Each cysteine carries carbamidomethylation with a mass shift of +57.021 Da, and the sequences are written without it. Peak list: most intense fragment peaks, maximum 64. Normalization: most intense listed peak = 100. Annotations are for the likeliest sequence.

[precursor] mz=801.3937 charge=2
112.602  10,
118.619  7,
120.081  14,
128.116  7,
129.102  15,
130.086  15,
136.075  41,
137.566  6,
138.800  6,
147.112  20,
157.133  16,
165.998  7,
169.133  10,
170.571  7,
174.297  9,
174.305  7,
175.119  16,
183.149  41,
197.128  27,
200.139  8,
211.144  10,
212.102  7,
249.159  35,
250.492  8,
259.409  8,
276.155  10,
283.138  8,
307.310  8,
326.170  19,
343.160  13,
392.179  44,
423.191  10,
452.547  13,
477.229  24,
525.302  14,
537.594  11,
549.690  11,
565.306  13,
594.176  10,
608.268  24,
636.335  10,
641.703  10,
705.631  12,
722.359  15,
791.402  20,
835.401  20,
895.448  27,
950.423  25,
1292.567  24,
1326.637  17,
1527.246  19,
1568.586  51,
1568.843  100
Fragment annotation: 129.10 [y(1)-H2O], 130.09 [y(1)-NH3], 147.11 [y(1)], 169.13 [a(2)], 197.13 [b(2)], 276.16 [y(2)], 326.17 [internal PLD], 343.16 [internal LDN], 477.23 [y(4)], 608.27 [y(5)], 835.40 [y(7)], 950.42 [y(8)], 1292.57 [y(11)], 1326.64 [b(12)]
Peptide matches:
1) VPLDNLDNIMSNEK, 99%
Molecular formula: C67H112N18O25S; Precursor mass error: -2.4 ppm; Share of listed intensity explained: 28%; Cleavages seen: 8 of 13; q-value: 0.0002; Neutral mass: 1600.773 Da; Residues whose order the peaks leave open: V1-P2, D4-L6, N8-I9, S11-N12

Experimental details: The sample comes from Schistosoma mansoni. Recorded for this sample: material: esophageal fragment of adult worm; time: adult, 45 days after mouse infection. The digestion used trypsin. The experiment used Q Exactive HF as its mass spectrometer.